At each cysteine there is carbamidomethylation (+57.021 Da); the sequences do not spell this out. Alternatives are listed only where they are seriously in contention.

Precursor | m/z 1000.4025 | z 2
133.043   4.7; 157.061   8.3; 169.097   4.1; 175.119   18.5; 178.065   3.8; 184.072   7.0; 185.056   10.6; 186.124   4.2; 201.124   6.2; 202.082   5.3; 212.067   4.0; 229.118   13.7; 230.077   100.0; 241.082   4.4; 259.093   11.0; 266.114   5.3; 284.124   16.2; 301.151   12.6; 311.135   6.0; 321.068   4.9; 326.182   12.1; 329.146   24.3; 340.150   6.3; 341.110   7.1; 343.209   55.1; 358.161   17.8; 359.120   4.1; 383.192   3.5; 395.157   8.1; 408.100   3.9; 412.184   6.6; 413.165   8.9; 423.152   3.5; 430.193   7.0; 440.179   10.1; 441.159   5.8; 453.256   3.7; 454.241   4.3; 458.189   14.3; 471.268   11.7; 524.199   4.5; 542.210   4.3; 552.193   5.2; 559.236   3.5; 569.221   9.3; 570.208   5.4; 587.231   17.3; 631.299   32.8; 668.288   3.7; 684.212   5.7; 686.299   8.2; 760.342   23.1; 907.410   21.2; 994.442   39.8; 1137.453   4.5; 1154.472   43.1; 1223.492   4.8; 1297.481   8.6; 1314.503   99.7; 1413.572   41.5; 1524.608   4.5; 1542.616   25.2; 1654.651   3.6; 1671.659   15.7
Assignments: 175.119 -> y1 +R, 343.209 -> y3 +PA, 471.268 -> y4 +Q, 631.299 -> y5 +C, 760.342 -> y6 +E, 907.410 -> y7 +F, 994.442 -> y8 +S, 1154.472 -> y9 +C, 1314.503 -> y10 +C, 1413.572 -> y11 +V, 1542.616 -> y12 +Q[+0.9840], 1671.659 -> y13 +E, 230.077 -> b2 +NN[+0.9840], 329.146 -> b3 +V, 458.189 -> b4 +E, 587.231 -> b5 +Q[+0.9840], 686.299 -> b6 +V, 326.182 -> y3-NH3, 453.256 -> y4-H2O, 454.241 -> y4-NH3, 1137.453 -> y9-NH3, 1297.481 -> y10-NH3, 1524.608 -> y12-H2O, 212.067 -> b2-H2O, 311.135 -> b3-H2O, 440.179 -> b4-H2O, 441.159 -> b4-NH3, 569.221 -> b5-H2O, 570.208 -> b5-NH3, 668.288 -> b6-H2O, 202.082 -> a2, 301.151 -> a3, 430.193 -> a4, 559.236 -> a5, 169.097 -> internal-PA, 201.124 -> internal-VE-CO, 229.118 -> internal-VE, 241.082 -> internal-EQ[+0.9840]-H2O, 259.093 -> internal-EQ[+0.9840], 321.068 -> internal-CC, 340.150 -> internal-VEQ[+0.9840]-H2O, 358.161 -> internal-VEQ[+0.9840], 408.100 -> internal-CCS, 133.043 -> imm. C(cam)
Rank 1: NN[+0.9840]VEQ[+0.9840]VCCSFECQPAR (medium); else N[+0.9840]NVEQ[+0.9840]VCCSFECQPAR (very low)
The peaks do not settle the modification site.
Protein: Collagen alpha-1(VI) chain (COL6A1, P12109)
Precursor neutral mass: 1998.790 Da

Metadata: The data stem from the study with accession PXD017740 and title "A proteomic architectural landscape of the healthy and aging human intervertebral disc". Sample origin: Homo sapiens. Experimental condition: material: intervertebral disc; extract: 4M guanidine hydrochloride extract, tryptic peptides; fraction: high pH reversed-phase fraction 2. Peptides were generated by digestion with trypsin. MS instrument: Orbitrap Fusion Lumos | fragmentation: HCD.